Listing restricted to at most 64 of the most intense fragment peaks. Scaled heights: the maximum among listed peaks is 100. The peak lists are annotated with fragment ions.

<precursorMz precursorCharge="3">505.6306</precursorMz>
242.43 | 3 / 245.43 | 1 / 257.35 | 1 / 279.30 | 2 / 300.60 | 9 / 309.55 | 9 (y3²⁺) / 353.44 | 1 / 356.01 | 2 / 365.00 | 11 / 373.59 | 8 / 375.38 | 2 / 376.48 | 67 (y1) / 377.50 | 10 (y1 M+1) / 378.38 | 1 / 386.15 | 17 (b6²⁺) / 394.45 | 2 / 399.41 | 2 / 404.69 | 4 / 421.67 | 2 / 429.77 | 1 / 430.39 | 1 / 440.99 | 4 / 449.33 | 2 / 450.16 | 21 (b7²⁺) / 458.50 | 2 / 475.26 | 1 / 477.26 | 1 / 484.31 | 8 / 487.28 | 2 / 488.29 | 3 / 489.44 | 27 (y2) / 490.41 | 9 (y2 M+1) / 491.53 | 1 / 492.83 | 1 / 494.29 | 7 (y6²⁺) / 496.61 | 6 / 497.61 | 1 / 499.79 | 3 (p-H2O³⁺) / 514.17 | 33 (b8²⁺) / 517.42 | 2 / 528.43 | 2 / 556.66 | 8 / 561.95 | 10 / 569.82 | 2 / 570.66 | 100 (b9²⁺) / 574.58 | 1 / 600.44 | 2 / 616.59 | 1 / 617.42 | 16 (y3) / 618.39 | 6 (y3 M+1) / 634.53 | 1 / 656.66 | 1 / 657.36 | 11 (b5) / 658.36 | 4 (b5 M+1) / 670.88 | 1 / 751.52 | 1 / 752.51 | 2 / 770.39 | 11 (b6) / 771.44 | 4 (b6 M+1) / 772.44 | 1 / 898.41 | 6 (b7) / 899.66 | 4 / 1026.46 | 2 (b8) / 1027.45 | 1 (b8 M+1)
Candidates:
#1 RLEEELQQLK[+229.1629] (confident, 99%)
PTMs: a TMT 6/10/11-plex tag on K10 | Calculated monoisotopic mass: 1513.8667 Da | Explained intensity: 74% | Bond coverage: 6 of 9 | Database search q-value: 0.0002 | Protein match: Cytoskeleton-associated protein 4 (Ckap4, Q8BMK4) | Position in protein: 352-361 | Species: Mus musculus

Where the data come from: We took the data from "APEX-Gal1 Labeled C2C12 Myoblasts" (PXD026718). organism=Mus musculus. Sample conditions: strain: C2C12; material: myoblast cells; treatment: APEX-galectin-1 proximity labeling; extract: streptavidin enrichment of biotinylated proteins. Digest: trypsin. MS instrument: Orbitrap Fusion | fragmentation: CID. Expect fragment mass errors of up to 0.5 m/z.